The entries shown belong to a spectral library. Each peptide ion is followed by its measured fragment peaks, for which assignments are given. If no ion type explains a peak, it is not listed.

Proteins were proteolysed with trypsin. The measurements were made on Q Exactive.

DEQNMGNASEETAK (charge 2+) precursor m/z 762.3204
101.0699;0.52 [Imm-Q]
104.0533;0.10 [Imm-M]
129.1025;0.39 [y1-18]
147.1128;0.63 [y1]
217.0820;0.70 [a2]
243.1074;0.21 [int(GNA)]
245.0772;0.64 [b2]
319.1983;0.33 [y3]
373.1346;0.23 [b3]
448.2423;0.31 [y4]
664.3096;0.39 [y6]
906.4110;1.00 [y9]
Confidence in the match: 99%

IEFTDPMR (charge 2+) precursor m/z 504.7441
102.0555;0.08 [Imm-E]
104.0531;0.04 [Imm-M]
120.0813;0.35 [Imm-F]
158.0924;0.04 [y1-17]
175.1191;0.32 [y1]
215.1392;0.37 [a2]
231.1127;0.05 [int(FT-18)]
243.1340;0.16 [b2]
249.1227;0.04 [int(FT)]
386.1852;0.14 [y3-17]
403.2126;1.00 [y3]
518.2396;0.04 [y4]
619.2852;0.09 [y5]
766.3555;0.26 [y6]
895.3995;0.09 [y7]
Confidence in the match: 99%

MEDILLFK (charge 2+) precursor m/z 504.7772
102.0555;0.04 [Imm-E]
104.0536;1.00 [Imm-M]
120.0815;0.36 [Imm-F]
129.1027;0.28 [y1-18]
130.0865;0.21 [y1-17]
147.1131;0.32 [y1]
199.1808;0.14 [int(IL-28)]
201.1238;0.19 [int(DI-28)]
227.0653;0.04 [int(ED-18)]
227.1758;0.18 [int(IL)]
229.1187;0.36 [int(DI)]
233.0960;0.41 [a2]
245.0775;0.22 [int(ED)]
261.0912;0.10 [b2]
276.1709;0.07 [y2-18]
294.1814;0.54 [y2]
340.1511;0.09 [int(EDI-18)]
342.2026;0.43 [int(DIL)]
358.1617;0.37 [int(EDI)]
376.1176;0.15 [b3]
407.2651;0.25 [y3]
455.2849;0.07 [int(DILL)]
471.2462;0.15 [int(EDIL)]
520.3501;0.13 [y4]
633.4330;0.07 [y5]
748.4656;0.08 [y6]
859.4896;0.03 [y7-18]
877.4996;0.07 [y7]
Confidence in the match: 99%

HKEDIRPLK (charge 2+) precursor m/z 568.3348
129.1027;0.90 [y1-18]
130.0856;0.05 [y1-17]
147.1128;0.18 [y1]
248.1512;0.11 [b2-18]
357.2512;0.32 [y3]
510.2329;0.08 [b4]
626.4381;0.92 [y5]
870.5045;1.00 [y7]
998.5936;0.34 [y8]
Confidence in the match: 99%